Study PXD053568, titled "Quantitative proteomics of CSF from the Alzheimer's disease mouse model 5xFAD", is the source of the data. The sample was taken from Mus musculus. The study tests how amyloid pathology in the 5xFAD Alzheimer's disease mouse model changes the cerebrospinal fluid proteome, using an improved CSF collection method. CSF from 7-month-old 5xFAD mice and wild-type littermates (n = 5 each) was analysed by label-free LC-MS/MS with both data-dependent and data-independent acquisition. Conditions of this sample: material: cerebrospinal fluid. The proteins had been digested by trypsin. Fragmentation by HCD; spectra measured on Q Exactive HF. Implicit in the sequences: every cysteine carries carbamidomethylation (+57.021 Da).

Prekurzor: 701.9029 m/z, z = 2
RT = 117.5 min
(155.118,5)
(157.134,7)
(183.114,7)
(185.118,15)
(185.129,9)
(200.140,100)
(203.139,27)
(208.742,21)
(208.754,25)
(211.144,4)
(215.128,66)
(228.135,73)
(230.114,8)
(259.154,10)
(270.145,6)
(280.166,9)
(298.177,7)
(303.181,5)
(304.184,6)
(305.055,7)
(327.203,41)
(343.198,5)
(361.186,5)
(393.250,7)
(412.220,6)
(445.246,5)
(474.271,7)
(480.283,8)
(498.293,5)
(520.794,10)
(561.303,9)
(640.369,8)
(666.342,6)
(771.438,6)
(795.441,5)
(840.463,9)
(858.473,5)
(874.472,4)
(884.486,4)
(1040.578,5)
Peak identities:
200.140 → a2
228.135 → b2
327.203 → b3
203.139 → y2
185.129 → y2-H2O
840.463 → b8-H2O
280.166 → int SPL-H2O
561.303 → b5
230.114 → int SAA
474.271 → b4
298.177 → int SPL
771.438 → b7
498.293 → int PLSIS
858.473 → b8
1040.578 → b10-H2O
445.246 → int FSPL
343.198 → int ISAA
211.144 → int PL
What it could be:
1. NIVFSPLSISAALA, 0.99
Mods: none
Formula: C65H107N15O19
Theoretical neutral mass: 1401.7868 Da
Error: +3.2 ppm
Intensity explained: 58%
Backbone bonds with an ion: 7 of 13
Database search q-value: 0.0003
Observed mass: 1401.791 Da
Peptide ends: one end was not made by the enzyme